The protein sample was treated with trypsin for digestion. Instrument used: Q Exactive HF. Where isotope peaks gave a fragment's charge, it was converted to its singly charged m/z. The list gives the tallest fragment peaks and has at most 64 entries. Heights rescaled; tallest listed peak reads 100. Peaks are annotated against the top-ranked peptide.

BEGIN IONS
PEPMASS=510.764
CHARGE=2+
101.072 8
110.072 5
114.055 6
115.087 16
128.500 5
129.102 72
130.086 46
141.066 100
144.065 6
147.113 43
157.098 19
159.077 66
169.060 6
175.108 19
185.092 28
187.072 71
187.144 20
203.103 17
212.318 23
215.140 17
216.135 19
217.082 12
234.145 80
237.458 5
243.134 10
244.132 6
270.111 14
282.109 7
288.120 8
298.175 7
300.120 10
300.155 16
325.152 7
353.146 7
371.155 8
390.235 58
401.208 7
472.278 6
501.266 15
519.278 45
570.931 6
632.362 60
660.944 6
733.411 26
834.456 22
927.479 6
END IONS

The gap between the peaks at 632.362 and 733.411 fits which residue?
Difference 101.049, in line with threonine (T) (residue mass 101.048).

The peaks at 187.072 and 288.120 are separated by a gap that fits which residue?
gap=101.048; residue=threonine (T); residue mass=101.048

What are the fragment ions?
* 129.102 = y(1)-H2O
* 130.086 = y(1)-NH3
* 147.113 = y(1)
* 157.098 = internal-GV
* 159.077 = a(2)
* 169.060 = b(2)-H2O
* 175.108 = internal-TT-CO
* 185.092 = internal-TT-H2O
* 187.072 = b(2)
* 187.144 = internal-TL-CO
* 203.103 = internal-TT
* 215.140 = internal-TL
* 216.135 = y(2)-H2O
* 217.082 = internal-DT
* 234.145 = y(2)
* 243.134 = internal-LE
* 270.111 = b(3)-H2O
* 288.120 = b(3)
* 300.155 = internal-LEG
* 371.155 = b(4)-H2O
* 390.235 = y(4)
* 501.266 = y(5)-H2O
* 519.278 = y(5)
* 632.362 = y(6)
* 733.411 = y(7)
* 834.456 = y(8)

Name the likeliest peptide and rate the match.
ADTTLEGVSK
Reliability: 0.99
Lower-ranked matches: none in contention